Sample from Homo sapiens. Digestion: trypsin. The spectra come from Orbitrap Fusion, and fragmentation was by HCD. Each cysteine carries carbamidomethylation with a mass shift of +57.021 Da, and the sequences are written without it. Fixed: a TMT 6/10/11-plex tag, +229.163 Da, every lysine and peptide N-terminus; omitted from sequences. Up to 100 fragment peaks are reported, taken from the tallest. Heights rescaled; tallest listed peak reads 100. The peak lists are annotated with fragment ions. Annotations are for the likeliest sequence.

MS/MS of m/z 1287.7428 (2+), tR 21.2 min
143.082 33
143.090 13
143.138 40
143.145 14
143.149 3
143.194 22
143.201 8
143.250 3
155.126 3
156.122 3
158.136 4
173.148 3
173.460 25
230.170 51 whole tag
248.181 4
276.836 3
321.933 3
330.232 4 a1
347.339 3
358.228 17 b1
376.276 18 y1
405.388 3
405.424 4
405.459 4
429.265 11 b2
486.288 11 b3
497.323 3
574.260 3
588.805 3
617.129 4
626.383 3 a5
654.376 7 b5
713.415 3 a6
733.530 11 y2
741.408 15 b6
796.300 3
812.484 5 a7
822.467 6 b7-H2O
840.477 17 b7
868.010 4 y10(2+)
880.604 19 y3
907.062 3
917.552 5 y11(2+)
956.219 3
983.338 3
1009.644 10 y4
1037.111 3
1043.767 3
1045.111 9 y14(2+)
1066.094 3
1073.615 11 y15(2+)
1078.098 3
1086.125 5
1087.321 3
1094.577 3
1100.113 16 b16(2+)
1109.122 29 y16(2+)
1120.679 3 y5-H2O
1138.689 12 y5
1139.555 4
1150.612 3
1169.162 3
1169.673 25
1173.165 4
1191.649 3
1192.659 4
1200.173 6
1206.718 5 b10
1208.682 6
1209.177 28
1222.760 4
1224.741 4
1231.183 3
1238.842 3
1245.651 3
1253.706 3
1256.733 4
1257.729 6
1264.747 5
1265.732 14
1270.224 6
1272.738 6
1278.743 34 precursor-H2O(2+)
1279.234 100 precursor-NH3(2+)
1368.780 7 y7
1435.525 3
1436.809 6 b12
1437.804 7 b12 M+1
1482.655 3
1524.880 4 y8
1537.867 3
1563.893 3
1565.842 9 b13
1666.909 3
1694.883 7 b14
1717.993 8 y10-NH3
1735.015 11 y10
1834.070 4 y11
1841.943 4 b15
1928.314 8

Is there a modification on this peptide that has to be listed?
No reportable modification.

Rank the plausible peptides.
QAGPASVPLRTEEEFKK (prob. 99%)

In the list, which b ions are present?
b1, b2, b3, b5, b6, b7, b10, b12, b13, b14, b15 and b16.

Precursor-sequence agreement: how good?
The theoretical value, m/z 1287.7466, yields a relative error of -2.9 ppm.

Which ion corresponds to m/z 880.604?
At m/z 880.604 the ion is y3, which denotes the last 3 residues (FKK), charge 1+.